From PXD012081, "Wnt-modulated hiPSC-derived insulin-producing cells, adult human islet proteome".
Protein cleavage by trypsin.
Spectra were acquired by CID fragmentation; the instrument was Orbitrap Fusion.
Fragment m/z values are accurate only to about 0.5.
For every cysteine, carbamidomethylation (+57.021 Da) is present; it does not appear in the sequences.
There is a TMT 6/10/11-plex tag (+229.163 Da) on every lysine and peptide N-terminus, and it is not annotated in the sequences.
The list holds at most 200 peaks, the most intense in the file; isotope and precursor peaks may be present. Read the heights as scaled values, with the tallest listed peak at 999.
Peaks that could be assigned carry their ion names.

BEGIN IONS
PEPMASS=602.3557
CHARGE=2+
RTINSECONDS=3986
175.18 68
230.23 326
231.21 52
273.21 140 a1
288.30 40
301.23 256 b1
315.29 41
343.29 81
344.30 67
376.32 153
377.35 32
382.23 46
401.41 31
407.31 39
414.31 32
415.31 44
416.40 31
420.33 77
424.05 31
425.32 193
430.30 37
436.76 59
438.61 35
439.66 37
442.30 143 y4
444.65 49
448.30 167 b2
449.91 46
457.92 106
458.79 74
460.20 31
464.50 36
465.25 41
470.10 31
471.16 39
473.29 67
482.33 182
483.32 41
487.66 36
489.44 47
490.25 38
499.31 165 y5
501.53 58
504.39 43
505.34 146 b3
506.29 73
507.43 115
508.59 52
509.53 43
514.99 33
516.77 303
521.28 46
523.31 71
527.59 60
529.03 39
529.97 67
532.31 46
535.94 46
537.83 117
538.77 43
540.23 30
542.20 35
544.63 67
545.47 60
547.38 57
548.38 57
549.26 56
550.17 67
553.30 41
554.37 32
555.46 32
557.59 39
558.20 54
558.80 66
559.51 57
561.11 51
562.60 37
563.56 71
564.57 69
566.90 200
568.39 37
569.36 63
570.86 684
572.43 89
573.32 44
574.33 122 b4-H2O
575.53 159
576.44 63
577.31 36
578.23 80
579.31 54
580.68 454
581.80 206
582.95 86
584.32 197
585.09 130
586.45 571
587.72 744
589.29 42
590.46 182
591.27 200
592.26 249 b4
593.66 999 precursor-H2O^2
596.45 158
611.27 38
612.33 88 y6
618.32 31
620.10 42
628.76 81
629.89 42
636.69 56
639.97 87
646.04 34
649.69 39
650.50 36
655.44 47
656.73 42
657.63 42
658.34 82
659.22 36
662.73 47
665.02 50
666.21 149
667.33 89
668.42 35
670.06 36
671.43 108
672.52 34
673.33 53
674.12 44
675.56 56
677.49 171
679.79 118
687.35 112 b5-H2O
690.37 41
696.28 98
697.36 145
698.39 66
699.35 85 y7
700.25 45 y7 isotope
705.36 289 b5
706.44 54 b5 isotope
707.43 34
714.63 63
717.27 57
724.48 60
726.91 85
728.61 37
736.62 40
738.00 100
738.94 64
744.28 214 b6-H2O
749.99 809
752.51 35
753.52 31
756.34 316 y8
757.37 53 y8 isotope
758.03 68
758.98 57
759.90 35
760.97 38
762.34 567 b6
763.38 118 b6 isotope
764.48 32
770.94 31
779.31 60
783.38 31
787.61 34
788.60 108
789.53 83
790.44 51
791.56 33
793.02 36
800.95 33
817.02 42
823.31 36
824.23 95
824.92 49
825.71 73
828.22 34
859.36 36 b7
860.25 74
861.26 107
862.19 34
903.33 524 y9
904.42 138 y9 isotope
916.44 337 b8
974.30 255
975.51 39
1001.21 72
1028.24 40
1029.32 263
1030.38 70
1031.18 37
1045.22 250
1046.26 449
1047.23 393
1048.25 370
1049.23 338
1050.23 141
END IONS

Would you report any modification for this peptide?
No modifications to list.

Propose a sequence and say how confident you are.
AFGSLGPGLR
How sure: very high, 99%
Competing matches: none close